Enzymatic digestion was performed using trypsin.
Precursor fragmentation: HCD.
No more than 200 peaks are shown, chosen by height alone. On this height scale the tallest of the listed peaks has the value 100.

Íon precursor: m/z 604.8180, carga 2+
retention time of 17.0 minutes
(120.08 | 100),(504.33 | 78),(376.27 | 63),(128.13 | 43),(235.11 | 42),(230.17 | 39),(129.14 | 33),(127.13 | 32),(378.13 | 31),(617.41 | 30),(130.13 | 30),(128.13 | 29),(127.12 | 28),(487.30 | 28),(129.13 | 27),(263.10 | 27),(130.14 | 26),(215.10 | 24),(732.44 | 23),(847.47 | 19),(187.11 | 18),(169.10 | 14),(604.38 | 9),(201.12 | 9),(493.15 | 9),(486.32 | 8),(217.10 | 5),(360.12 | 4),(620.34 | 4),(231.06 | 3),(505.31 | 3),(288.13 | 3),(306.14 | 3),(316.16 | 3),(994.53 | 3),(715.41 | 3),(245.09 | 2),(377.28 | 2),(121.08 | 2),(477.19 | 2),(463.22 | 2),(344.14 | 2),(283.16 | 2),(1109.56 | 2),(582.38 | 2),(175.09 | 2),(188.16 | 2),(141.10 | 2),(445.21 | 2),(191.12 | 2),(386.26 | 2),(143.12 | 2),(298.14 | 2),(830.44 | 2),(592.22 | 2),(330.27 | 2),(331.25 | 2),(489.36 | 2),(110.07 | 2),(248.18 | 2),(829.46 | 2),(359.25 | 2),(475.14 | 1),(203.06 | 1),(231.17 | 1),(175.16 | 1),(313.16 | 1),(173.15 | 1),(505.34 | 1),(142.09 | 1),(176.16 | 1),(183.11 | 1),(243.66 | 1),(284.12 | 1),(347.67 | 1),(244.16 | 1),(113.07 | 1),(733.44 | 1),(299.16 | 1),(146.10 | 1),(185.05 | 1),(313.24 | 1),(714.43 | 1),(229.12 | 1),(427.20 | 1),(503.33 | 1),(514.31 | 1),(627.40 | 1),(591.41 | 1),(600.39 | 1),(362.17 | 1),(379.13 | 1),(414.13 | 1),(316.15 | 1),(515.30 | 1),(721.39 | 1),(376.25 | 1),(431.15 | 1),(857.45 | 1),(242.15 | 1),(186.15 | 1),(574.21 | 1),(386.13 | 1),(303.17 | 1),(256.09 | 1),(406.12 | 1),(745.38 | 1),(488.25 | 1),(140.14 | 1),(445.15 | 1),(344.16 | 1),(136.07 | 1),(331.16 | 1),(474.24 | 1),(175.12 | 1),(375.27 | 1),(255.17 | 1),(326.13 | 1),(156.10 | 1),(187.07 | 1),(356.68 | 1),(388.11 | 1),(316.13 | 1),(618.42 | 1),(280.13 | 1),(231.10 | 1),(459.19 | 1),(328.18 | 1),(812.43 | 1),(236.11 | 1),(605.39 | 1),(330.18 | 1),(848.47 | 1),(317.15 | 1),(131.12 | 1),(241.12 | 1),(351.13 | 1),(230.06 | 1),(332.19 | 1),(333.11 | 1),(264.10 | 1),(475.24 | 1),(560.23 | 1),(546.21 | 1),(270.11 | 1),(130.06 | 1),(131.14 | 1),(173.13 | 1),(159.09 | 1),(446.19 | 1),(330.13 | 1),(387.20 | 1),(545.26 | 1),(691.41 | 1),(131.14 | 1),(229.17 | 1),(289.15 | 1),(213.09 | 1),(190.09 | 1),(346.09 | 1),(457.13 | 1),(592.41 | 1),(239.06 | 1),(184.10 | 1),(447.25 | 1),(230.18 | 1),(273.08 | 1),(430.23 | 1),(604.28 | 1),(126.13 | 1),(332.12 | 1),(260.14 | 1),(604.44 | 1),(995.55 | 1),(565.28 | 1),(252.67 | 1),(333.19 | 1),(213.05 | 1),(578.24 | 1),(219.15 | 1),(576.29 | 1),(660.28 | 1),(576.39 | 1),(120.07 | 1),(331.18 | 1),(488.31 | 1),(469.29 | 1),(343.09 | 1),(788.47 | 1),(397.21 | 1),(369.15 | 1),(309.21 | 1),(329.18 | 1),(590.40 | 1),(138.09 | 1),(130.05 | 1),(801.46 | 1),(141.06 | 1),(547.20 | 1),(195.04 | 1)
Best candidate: VDFDDIQK(+229.16)
How sure: confident
Modifications: a TMT 6/10/11-plex tag on K8
Chemical formula: C51[13C]4H86N11[15N]O18
Precursor error: -6.0 ppm
Matched intensity: 83%
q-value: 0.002
Identified fragments: 376.27: y1, 504.33: y2, 617.41: y3, 732.44: y4, 847.47: y5, 994.53: y6, 1109.56: y7, 215.10: b2, 362.17: b3, 477.19: b4, 592.22: b5, 359.25: y1-NH3, 486.32: y2-H2O, 487.30: y2-NH3, 600.39: y3-NH3, 714.43: y4-H2O, 715.41: y4-NH3, 829.46: y5-H2O, 830.44: y5-NH3, 344.16: b3-H2O, 459.19: b4-H2O, 574.21: b5-H2O, 187.11: a2, 201.12: DI-CO internal, 203.06: DD-CO internal, 229.12: DI internal, 231.06: DD internal, 235.11: DF-CO internal, 242.15: IQ internal, 263.10: DF internal, 344.14: DDI internal, 378.13: DFD internal, 493.15: DFDD internal, 120.08: F immonium, 230.17: cleaved tag, 126.13: tag reporter, 127.12: tag reporter, 127.13: tag reporter, 128.13: tag reporter, 128.13: tag reporter, 129.13: tag reporter, 129.14: tag reporter, 130.13: tag reporter, 130.14: tag reporter, 131.14: tag reporter, 131.14: tag reporter, 121.08: F immonium iso1, 236.11: DF-CO internal iso1, 264.10: DF internal iso1, 377.28: y1 iso1, 379.13: DFD internal iso1, 488.31: y2-NH3 iso1, 505.34: y2 iso1, 618.42: y3 iso1, 733.44: y4 iso1, 848.47: y5 iso1, 995.55: y6 iso1